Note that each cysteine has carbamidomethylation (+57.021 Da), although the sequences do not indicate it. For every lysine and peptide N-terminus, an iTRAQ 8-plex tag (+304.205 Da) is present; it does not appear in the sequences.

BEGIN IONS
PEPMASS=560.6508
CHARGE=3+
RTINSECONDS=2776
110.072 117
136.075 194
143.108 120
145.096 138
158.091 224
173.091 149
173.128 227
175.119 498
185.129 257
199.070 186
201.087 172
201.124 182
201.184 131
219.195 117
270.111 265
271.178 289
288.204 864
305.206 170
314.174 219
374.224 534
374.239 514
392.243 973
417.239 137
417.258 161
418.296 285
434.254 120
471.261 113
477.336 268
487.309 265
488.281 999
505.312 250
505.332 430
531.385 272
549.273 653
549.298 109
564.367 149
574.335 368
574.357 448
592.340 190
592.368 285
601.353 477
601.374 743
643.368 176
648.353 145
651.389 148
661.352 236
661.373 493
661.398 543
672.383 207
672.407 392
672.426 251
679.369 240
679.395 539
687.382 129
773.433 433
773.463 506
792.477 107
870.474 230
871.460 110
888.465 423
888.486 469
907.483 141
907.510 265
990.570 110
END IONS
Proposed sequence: SLSSLDTALAELR (prob. 99%)
Calculated mass: 1678.9408 Da
Mass error: -6.1 ppm
Cleavages seen: 12 of 12
Protein match: SH3 domain binding protein 1 (SH3BP1, A0ABI8A0Z6)
Species: Felis catus
Measured neutral mass: 1678.931 Da
Labelled peaks:
| m/z | ion |
|---|---|
| 488.281 | y4 |
| 392.243 | b1 |
| 288.204 | y2 |
| 601.374 | y5 |
| 679.395 | b4 |
| 773.463 | y7 |
| 175.119 | y1 |
| 661.373 | b4-H2O |
| 888.486 | y8 |
| 574.357 | b3-H2O |
| 505.332 | b2 |
| 672.407 | y6 |
| 271.178 | y2-NH3 |
| 592.368 | b3 |
| 477.336 | a2 |
| 487.309 | b2-H2O |
| 907.510 | b6 |
| 185.129 | AL internal |
| 870.474 | y8-H2O |
| 173.128 | LS-CO internal |
| 158.091 | y1-NH3 |
| 314.174 | LAE internal |
| 201.124 | LS internal |
| 201.087 | AE internal |
| 173.091 | TA internal |
| 564.367 | a3 |
| 145.096 | TA-CO internal |
| 417.239 | y3 |
| 471.261 | y4-NH3 |
| 871.460 | y8-NH3 |
| 792.477 | b5 |

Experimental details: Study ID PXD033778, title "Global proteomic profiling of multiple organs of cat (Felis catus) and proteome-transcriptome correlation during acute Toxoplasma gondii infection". Sample source (organism): Felis catus. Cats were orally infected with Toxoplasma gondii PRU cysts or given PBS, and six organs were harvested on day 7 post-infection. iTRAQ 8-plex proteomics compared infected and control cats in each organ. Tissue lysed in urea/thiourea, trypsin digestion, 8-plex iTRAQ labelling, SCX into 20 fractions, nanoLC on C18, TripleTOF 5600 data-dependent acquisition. Sample conditions: time: 7 days post-infection. The protein sample was treated with trypsin for digestion. The mass spectrometer used for acquisition was TripleTOF 5600.